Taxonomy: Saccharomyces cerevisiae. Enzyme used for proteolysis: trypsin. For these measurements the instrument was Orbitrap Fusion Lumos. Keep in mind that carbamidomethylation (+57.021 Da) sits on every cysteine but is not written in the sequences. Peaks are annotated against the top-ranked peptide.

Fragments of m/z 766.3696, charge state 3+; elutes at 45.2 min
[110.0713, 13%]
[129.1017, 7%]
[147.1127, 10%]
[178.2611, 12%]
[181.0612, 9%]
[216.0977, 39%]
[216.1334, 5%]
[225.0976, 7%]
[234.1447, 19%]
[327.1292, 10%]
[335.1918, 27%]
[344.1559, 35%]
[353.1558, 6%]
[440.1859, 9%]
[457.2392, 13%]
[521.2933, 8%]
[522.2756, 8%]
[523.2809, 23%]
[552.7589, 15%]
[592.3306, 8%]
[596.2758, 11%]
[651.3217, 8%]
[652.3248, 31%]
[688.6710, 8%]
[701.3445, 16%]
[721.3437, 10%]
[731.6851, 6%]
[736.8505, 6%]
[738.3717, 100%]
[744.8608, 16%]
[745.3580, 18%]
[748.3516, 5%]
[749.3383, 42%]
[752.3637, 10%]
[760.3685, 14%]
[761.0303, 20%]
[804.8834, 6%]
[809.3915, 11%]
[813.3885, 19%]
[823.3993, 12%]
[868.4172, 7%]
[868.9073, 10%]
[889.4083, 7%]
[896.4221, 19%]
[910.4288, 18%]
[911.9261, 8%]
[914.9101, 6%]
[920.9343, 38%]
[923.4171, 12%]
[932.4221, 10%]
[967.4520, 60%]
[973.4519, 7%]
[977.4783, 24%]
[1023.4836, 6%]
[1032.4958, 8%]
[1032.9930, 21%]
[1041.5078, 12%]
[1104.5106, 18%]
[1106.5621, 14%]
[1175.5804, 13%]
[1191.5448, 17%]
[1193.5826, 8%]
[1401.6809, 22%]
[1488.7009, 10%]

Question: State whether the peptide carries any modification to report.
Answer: The answer is no.

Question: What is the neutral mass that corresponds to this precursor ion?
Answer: That works out to 2296.087 Da: (m/z − 1.00728) × 3.

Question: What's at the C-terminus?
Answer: It is lysine (K).

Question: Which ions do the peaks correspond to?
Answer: y1 +K at 147.1127, y2 +S at 234.1447, y3 +T at 335.1918, y5 +SV at 521.2933, y6 +A at 592.3306, y7 +C at 752.3637, y8 +A at 823.3993, y9 +S at 910.4288, y10 +G at 967.4520, y11 +H at 1104.5106, y11^2 at 552.7589, y12 +S at 1191.5448, y12^2 at 596.2758, y14 +PI at 1401.6809, y14^2 at 701.3445, y15 +S at 1488.7009, y15^2 at 744.8608, y16^2 +H at 813.3885, y18^2 +SQ at 920.9343, y19^2 +L at 977.4783, y20^2 +Q at 1041.5078, b2 +SQ at 216.0977, b3 +Q at 344.1559, b4 +L at 457.2392, b7 +SQH at 809.3915, b8 +S at 896.4221, b10 +PI at 1106.5621, b11 +S at 1193.5826, b18^2 at 932.4221, y1-18 at 129.1017, y2-18 at 216.1334, y16-17^2 at 804.8834, y17-18^2 at 868.4172, y17-17^2 at 868.9073, y18-18^2 at 911.9261, y20-17^2 at 1032.9930, b3-17 at 327.1292, b11-18 at 1175.5804, b18-18^2 at 923.4171, b19-17^2 at 973.4519, b20-18^2 at 1023.4836, parent-18^3 at 760.3685, internal HS at 225.0976, internal SQH at 353.1558, internal SQHS at 440.1859, imm. H at 110.0713, y15^2 iso1 at 745.3580

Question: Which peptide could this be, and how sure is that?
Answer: SQQLSQHSPISHGSACASVTSK 0.99

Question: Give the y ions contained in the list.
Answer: y1, y2, y3, y5, y6, y7, y8, y9, y10, y11, y12, y14, y15, y16, y18, y19 and y20.

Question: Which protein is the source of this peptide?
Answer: Transposon Ty1-DR6 Gag polyprotein (TY1A-DR6, P0CX70), residues 3 to 24 (other genes whose proteins hold it: 15).

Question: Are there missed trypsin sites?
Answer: No.

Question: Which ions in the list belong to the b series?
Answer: b2, b3, b4, b7, b8, b10, b11 and b18.